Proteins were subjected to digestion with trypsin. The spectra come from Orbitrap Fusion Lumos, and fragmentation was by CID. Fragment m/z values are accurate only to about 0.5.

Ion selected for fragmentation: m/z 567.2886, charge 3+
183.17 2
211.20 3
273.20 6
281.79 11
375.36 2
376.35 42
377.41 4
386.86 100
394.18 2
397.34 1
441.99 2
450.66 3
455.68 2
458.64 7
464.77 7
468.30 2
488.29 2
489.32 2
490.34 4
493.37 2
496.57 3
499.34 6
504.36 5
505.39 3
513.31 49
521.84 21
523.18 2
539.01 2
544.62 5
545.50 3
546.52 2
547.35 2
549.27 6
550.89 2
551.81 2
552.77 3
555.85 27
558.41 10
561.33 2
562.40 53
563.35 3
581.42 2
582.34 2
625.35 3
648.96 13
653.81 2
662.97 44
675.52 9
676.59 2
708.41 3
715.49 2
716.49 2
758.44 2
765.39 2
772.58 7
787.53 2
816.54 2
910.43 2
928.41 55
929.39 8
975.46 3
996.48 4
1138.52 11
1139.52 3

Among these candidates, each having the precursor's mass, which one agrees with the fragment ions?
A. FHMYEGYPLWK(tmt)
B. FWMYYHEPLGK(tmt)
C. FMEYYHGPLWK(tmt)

Select A (FHMYEGYPLWK(tmt)).

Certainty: confident
Explained peaks: 281.79 y2++; 376.35 y1; 377.41 y1 13C; 386.86 y4++; 464.77 b7++; 468.30 y5++; 504.36 b8-H2O++; 513.31 b8++; 562.40 y2; 563.35 y2 13C; 662.97 b10++; 675.52 y3; 676.59 y3 13C; 765.39 b6; 772.58 y4; 928.41 b7; 929.39 b7 13C; 1138.52 b9; 1139.52 b9 13C